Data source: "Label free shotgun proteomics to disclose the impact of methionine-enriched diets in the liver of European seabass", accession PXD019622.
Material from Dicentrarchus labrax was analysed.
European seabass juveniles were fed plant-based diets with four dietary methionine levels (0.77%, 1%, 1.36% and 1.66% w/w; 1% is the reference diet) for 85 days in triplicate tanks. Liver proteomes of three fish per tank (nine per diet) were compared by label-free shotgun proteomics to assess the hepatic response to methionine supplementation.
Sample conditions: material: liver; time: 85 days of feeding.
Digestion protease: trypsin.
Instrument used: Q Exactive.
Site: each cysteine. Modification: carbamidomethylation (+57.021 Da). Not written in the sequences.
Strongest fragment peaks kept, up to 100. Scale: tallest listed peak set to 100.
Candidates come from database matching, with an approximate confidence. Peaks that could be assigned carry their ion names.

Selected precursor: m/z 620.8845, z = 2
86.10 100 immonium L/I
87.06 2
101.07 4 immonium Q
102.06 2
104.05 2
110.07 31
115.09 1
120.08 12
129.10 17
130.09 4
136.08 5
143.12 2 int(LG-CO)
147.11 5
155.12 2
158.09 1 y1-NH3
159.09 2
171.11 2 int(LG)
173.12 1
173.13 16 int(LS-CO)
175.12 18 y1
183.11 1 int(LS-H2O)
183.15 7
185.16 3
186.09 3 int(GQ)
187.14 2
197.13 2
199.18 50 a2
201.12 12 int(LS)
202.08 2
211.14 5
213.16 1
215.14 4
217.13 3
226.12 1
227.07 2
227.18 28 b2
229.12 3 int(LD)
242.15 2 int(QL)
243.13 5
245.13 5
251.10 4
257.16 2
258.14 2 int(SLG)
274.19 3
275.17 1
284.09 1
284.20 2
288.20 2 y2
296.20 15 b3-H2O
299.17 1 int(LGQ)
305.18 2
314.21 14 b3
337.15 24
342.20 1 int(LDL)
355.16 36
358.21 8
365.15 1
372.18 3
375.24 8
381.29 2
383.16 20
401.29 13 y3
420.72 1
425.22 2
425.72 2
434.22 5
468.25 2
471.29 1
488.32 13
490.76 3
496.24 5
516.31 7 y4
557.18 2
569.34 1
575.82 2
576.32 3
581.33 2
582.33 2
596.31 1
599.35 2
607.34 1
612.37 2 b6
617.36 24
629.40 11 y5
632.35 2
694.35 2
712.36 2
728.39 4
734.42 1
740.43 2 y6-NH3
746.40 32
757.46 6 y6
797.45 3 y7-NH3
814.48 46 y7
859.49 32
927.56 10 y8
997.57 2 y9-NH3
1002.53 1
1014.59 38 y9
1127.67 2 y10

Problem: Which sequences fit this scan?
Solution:
1. LLSLGQLDLLR (prob. 0.99)